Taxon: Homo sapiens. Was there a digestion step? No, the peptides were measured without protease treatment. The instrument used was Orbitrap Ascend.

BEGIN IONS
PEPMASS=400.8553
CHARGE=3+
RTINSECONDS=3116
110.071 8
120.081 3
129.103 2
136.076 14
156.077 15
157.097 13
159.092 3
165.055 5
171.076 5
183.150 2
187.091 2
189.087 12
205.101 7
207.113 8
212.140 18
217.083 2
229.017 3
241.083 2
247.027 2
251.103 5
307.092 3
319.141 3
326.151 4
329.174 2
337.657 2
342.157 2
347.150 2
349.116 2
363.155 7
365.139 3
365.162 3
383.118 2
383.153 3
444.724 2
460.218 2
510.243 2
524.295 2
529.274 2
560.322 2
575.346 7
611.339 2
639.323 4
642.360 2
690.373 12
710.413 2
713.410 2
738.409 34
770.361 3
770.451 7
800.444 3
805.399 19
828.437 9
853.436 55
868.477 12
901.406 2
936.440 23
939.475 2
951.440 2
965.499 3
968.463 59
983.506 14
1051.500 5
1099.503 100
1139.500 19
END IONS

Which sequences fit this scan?
#1 TMDDRRLMY	99%

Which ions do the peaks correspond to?
y5: 738.409
y6: 853.436
y7: 968.463
y8: 1099.503
b7++: 444.724
b8++: 510.243
y7-NH3: 951.440
a2: 205.101
Y immonium: 136.076
Looks chimeric with: SEDGTVRIWH, 3+, precursor 400.53. Ions: y1 156.077, b2 217.083, y2 342.157, y4 611.339, y5 710.413, y7 868.477, y8 983.506